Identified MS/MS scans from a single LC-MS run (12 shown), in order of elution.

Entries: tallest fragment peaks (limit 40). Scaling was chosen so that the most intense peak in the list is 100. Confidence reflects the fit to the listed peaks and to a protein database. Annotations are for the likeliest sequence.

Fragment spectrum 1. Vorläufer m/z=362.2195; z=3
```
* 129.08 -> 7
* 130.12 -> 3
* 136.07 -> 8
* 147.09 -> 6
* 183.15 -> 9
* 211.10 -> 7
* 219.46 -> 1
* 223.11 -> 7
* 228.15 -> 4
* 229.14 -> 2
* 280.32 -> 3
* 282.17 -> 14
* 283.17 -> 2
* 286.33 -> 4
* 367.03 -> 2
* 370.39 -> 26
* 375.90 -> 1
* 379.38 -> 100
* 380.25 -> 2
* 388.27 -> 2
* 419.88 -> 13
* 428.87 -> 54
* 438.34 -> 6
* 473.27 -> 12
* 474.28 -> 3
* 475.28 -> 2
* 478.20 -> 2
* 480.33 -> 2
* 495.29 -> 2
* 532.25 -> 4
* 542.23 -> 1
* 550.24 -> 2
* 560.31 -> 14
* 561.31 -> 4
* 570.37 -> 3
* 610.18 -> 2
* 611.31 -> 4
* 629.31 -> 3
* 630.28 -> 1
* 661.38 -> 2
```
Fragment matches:
y_1: 147.09
y_6: 532.25
y_7: 629.31
y_8²⁺: 379.38
y_9²⁺: 428.87
b_6: 610.18
y_1-H2O: 129.08
y_7-H2O: 611.31
y_9-H2O²⁺: 419.88
b_2-H2O: 211.10
b_4-H2O: 438.34
y_8-H2O²⁺ or y_4-H2O: 370.39
y_7+i: 630.28
Top hit: EVVKPGSAGLK [confident, 99%]
Chemical formula: C48H85N13O15
Cleavages seen: 6 of 10

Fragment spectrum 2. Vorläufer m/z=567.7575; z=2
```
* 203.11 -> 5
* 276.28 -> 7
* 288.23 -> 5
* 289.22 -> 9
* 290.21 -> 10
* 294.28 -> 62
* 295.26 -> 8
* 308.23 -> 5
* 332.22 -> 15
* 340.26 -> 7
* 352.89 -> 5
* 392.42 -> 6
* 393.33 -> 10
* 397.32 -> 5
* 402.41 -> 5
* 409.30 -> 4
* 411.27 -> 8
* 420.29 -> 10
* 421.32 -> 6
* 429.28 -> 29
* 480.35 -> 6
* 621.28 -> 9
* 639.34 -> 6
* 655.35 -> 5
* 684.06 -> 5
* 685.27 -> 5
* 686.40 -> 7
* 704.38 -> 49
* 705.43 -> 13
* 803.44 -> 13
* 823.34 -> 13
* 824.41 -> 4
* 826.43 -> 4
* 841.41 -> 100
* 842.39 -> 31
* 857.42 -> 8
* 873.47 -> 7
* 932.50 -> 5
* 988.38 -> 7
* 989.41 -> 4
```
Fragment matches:
y_2: 294.28
y_3: 409.30
y_4: 480.35
y_6: 704.38
y_6²⁺: 352.89
y_7: 803.44
y_7²⁺: 402.41
y_8: 932.50
b_2: 203.11
b_3: 332.22
b_6: 655.35
b_8: 841.41
b_9: 988.38
y_2-H2O: 276.28
y_6-H2O: 686.40
y_7-H2O²⁺: 393.33
b_8-H2O: 823.34
y_6+i: 705.43
b_8+i: 842.39
b_9+i: 989.41
Top hit: SDEVHSADFK [confident, 99%]
Chemical formula: C48H71N13O19
Cleavages seen: 7 of 9

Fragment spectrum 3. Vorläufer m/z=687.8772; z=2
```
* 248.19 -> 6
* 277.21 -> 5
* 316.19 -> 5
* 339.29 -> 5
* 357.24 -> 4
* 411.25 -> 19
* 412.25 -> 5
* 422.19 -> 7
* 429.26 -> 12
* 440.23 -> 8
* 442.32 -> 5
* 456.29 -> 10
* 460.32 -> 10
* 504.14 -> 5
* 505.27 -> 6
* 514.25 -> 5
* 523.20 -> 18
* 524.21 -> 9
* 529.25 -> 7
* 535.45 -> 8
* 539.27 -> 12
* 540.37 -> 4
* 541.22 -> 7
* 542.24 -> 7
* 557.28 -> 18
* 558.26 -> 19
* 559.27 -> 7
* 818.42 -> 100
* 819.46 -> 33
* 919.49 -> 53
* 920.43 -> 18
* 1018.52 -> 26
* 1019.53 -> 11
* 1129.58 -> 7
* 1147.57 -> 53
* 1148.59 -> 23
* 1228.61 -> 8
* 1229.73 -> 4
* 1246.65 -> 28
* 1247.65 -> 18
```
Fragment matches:
y_5: 535.45
y_8: 818.42
y_9: 919.49
y_9²⁺: 460.32
y_10: 1018.52
y_11: 1147.57
y_12: 1246.65
b_3: 357.24
b_4: 456.29
b_5: 557.28
y_11-H2O: 1129.58
b_3-H2O: 339.29
b_5-H2O: 539.27
a_5: 529.25
y_8+i: 819.46
y_9+i: 920.43
y_10+i: 1019.53
y_11+i: 1148.59
y_12+i: 1247.65
Top hit: KVEVTPVSSTAEK [confident, 99%]
Chemical formula: C59H103N15O22
Cleavages seen: 6 of 12

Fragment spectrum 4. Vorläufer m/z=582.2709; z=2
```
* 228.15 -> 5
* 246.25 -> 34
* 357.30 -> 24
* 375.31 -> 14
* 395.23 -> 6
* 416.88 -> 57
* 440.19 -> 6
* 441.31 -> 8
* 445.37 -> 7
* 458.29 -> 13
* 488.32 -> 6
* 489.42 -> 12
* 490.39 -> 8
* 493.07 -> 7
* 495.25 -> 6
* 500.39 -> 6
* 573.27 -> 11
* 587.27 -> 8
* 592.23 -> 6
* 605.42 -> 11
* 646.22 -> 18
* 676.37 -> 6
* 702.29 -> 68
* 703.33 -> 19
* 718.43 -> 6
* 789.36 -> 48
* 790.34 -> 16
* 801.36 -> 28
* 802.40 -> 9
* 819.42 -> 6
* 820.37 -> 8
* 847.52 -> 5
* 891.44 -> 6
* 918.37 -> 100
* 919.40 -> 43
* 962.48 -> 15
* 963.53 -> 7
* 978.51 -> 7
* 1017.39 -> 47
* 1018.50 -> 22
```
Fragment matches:
y_2: 246.25
y_3: 375.31
y_5: 676.37
y_6²⁺: 416.88
b_4: 488.32
b_6: 789.36
b_6²⁺: 395.23
b_7: 918.37
b_8: 1017.39
y_2-H2O: 228.15
y_3-H2O: 357.30
parent-H2O²⁺: 573.27
b_6+i: 790.34
b_7+i: 919.40
b_8+i: 1018.50
Top hit: TDDRWDEVK [confident, 99%]
Chemical formula: C49H74N14O19
Cleavages seen: 5 of 8

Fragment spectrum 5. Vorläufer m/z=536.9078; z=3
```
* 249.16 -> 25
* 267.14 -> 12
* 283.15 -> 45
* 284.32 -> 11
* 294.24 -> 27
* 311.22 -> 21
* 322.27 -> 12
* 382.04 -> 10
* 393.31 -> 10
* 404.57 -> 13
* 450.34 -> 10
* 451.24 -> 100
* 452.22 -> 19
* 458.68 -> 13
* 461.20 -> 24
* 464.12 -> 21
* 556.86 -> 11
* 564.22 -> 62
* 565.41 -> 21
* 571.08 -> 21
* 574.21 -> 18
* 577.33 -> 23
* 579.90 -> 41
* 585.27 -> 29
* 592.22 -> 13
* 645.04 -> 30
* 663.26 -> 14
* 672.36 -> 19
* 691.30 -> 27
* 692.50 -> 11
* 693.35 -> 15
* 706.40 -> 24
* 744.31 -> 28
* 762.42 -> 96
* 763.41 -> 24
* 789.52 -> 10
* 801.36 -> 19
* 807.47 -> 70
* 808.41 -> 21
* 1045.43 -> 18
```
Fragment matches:
y_2: 322.27
y_3: 451.24
y_4: 564.22
y_5: 693.35
y_6²⁺: 404.57
y_10²⁺: 663.26
b_4: 585.27
b_5: 672.36
b_6: 801.36
b_7²⁺: 458.68
b_8: 1045.43
b_9²⁺: 579.90
b_2-H2O: 267.14
y_3+i: 452.22
y_4+i: 565.41
Top hit: RQNWSEDEIEM(+15.99)R [confident, 99%]
Chemical formula: C65H101N21O25S
Cleavages seen: 8 of 11

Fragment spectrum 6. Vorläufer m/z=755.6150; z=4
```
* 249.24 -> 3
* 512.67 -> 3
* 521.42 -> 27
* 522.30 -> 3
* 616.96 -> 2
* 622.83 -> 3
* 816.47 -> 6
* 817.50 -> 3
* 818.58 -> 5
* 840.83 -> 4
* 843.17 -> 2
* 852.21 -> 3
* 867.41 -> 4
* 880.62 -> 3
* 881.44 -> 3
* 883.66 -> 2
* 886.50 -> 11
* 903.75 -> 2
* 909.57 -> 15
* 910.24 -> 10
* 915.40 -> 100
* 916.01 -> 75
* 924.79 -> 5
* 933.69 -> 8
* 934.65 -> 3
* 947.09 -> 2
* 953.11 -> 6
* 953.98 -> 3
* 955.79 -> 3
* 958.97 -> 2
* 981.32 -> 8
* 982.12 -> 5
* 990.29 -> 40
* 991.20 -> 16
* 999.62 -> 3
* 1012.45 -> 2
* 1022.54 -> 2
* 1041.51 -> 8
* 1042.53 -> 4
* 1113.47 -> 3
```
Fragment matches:
y_7: 816.47
y_9: 1041.51
y_9²⁺: 521.42
y_17²⁺: 955.79
y_24³⁺: 886.50
y_25³⁺: 915.40
b_17²⁺: 933.69
b_18²⁺: 990.29
b_25³⁺: 916.01
a_2: 249.24
b_25-NH3³⁺ or b_25-H2O³⁺: 910.24
y_7+i: 817.50
y_9+i: 1042.53
Top hit: YLSGFGNHFSTEARPNSLPQDQNSPQK [fairly confident, 90%]
Chemical formula: C131H195N39O44
Cleavages seen: 7 of 26

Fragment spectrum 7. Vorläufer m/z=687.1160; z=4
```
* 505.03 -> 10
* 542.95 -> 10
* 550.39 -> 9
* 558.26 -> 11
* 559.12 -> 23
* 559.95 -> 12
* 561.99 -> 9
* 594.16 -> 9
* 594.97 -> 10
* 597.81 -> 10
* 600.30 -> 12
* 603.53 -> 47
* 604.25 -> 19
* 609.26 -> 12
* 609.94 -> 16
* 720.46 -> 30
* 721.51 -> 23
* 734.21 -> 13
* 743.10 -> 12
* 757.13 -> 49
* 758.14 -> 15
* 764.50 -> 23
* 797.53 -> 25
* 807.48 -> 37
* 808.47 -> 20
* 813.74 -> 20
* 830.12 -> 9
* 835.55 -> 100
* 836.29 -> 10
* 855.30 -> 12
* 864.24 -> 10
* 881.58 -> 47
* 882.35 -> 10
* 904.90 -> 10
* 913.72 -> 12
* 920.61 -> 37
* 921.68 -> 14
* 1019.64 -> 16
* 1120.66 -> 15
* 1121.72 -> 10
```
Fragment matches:
y_6: 720.46
y_7: 807.48
y_8: 920.61
y_9: 1019.64
y_10: 1120.66
y_22³⁺: 835.55
b_13²⁺: 757.13
b_14²⁺: 813.74
b_15²⁺: 864.24
b_16²⁺: 913.72
a_7 or y_21³⁺: 797.53
y_8+i: 921.68
y_10+i: 1121.72
Top hit: NQNVQLQHRGEAHITVISPVEFTK [confident, 99%]
Chemical formula: C120H193N37O37
Cleavages seen: 7 of 23

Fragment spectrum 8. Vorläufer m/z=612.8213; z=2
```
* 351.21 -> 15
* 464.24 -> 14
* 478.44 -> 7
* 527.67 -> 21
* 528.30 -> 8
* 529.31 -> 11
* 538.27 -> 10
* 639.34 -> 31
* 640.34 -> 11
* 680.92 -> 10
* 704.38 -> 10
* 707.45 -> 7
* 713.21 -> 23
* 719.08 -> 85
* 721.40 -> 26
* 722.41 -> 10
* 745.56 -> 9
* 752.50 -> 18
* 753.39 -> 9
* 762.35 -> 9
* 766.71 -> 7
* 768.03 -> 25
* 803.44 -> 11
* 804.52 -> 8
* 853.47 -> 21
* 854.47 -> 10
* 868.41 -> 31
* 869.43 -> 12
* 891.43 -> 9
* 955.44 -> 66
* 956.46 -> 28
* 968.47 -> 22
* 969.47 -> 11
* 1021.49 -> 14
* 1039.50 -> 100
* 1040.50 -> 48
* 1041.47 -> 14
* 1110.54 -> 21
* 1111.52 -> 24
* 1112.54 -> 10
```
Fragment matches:
y_3: 351.21
y_4: 464.24
y_6: 721.40
y_7: 868.41
y_8: 955.44
y_8²⁺: 478.44
y_9²⁺: 527.67
y_10: 1111.52
y_6+i: 722.41
y_7+i: 869.43
y_8+i: 956.46
y_10+i: 1112.54
Top hit: IGVSFQELGM(+15.99)K [confident, 99%]
Chemical formula: C54H89N13O17S
Cleavages seen: 7 of 10

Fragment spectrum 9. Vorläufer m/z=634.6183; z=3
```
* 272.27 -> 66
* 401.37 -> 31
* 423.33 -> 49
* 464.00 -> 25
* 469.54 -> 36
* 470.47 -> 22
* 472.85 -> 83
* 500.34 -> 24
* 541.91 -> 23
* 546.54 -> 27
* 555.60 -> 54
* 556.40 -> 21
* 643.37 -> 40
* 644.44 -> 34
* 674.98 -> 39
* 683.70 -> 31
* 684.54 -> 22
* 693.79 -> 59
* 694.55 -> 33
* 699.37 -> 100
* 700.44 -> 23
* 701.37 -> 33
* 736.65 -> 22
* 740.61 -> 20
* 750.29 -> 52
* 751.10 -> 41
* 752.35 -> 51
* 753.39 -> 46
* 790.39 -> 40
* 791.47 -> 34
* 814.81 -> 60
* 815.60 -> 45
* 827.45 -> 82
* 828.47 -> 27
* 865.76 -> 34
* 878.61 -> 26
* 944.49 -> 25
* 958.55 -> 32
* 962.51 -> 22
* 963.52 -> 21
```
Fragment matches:
y_3: 423.33
y_5: 699.37
y_6: 827.45
y_7: 958.55
y_10²⁺: 674.98
b_6: 701.37
b_8: 944.49
b_8²⁺: 472.85
b_11²⁺: 683.70
b_12²⁺: 740.61
b_14²⁺: 878.61
b_8-H2O²⁺: 464.00
y_5+i: 700.44
y_6+i: 828.47
Top hit: TDHSIM(+15.99)QDMQYIFEK [confident, 99%]
Chemical formula: C82H124N20O28S2
Cleavages seen: 8 of 14

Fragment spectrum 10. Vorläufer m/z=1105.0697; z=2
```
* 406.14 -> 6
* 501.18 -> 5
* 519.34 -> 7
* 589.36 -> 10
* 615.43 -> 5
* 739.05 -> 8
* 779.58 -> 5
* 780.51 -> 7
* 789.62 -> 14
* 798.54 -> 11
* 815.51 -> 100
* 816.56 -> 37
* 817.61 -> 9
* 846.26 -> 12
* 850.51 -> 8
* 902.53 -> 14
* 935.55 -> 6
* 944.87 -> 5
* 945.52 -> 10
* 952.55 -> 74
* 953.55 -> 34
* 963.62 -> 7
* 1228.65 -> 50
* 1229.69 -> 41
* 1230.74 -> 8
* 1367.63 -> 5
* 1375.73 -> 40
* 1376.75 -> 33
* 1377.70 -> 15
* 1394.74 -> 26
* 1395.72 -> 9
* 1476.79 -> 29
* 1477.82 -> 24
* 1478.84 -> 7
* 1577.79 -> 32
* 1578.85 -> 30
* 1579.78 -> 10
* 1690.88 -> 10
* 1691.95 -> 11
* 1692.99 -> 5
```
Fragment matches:
y_5: 589.36
y_7: 815.51
y_8: 952.55
y_10: 1228.65
y_11: 1375.73
y_12: 1476.79
y_12²⁺: 739.05
y_13: 1577.79
y_13²⁺: 789.62
y_14: 1690.88
y_14²⁺: 846.26
y_15²⁺: 902.53
b_3: 406.14
b_4: 519.34
b_11: 1394.74
y_7-NH3: 798.54
y_8-NH3: 935.55
y_13-H2O²⁺: 780.51
b_4-H2O: 501.18
b_8-H2O: 963.62
y_7+i: 816.56
y_8+i: 953.55
y_10+i: 1229.69
y_11+i: 1376.75
b_11+i: 1395.72
y_12+i: 1477.82
y_13+i: 1578.85
y_14+i: 1691.95
Top hit: EFEILTTFFEHPETIVTR [confident, 99%]
Chemical formula: C103H153N23O31
Cleavages seen: 9 of 17

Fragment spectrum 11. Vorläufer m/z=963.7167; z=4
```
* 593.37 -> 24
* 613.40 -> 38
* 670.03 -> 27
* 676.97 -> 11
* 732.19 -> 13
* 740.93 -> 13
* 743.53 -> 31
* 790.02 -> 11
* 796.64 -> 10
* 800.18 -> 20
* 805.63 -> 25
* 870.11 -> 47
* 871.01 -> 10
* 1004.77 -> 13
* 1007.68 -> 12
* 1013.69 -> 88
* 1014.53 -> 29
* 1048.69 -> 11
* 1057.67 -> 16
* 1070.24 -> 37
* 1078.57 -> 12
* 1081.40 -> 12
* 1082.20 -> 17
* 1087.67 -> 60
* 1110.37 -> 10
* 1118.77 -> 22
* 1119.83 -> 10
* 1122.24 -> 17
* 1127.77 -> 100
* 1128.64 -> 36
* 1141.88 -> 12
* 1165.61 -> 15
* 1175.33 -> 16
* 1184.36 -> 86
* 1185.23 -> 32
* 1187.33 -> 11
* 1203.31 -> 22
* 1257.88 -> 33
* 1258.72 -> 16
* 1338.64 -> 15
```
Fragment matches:
y_5: 593.37
y_11²⁺: 676.97
y_12²⁺: 740.93
y_13²⁺: 805.63
y_14²⁺: 870.11
y_17²⁺: 1013.69
y_18²⁺: 1070.24
y_19²⁺: 1127.77
y_20²⁺: 1184.36
y_20³⁺: 790.02
y_21²⁺: 1257.88
b_9: 1110.37
b_10²⁺: 613.40
b_11: 1338.64
b_11²⁺: 670.03
b_12²⁺: 743.53
b_13²⁺: 800.18
b_18²⁺: 1057.67
b_19²⁺: 1122.24
Top hit: IQEVHNELFDLFIDLDATEEQC(+57.02)DFHTVYAIAR [confident, 99%]
Chemical formula: C172H255N43O56S
Cleavages seen: 12 of 31

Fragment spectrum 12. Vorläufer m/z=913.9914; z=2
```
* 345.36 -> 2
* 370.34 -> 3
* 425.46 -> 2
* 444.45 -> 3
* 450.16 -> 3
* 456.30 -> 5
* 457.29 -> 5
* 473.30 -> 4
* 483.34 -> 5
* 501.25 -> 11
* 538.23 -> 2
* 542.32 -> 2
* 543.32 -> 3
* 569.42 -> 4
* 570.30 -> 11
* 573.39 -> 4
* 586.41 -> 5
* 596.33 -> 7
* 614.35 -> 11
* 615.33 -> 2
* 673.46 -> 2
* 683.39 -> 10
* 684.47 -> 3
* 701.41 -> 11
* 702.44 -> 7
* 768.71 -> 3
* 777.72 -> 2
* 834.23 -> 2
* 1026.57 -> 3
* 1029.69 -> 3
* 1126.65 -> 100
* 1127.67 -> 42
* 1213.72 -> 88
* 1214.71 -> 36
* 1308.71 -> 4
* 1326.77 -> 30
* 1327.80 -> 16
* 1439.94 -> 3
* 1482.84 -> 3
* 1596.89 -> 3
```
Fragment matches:
y_3: 345.36
y_4: 444.45
y_5: 573.39
y_6: 702.44
y_9: 1029.69
y_10: 1126.65
y_11: 1213.72
y_12: 1326.77
y_13: 1439.94
y_15²⁺: 777.72
b_6: 501.25
b_7: 614.35
b_8: 701.41
b_11: 1026.57
b_15: 1482.84
y_12-H2O: 1308.71
b_5-H2O: 370.34
b_6-H2O: 483.34
b_7-H2O: 596.33
b_8-H2O: 683.39
a_6: 473.30
a_7: 586.41
a_8: 673.46
b_7+i: 615.33
y_10+i: 1127.67
y_11+i: 1214.71
y_12+i: 1327.80
Top hit: AAMGGLLSPDIVEEVLGR [confident, 99%]
Chemical formula: C79H135N21O26S
Cleavages seen: 11 of 17

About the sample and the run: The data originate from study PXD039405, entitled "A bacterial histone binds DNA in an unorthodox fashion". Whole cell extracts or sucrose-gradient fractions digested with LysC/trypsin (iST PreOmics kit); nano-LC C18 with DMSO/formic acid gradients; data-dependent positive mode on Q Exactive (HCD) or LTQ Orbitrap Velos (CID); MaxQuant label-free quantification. Conditions of this sample: organism: Bdellovibrio bacteriovorus; material: cells; extract: sucrose gradient top fraction (soluble cytosolic proteins); method: LTQ Orbitrap Velos, CID, 120 min stepped gradient. Enzyme used for proteolysis: trypsin. Acquired with CID fragmentation. Low-resolution MS/MS; allow 0.5 m/z on fragment masses.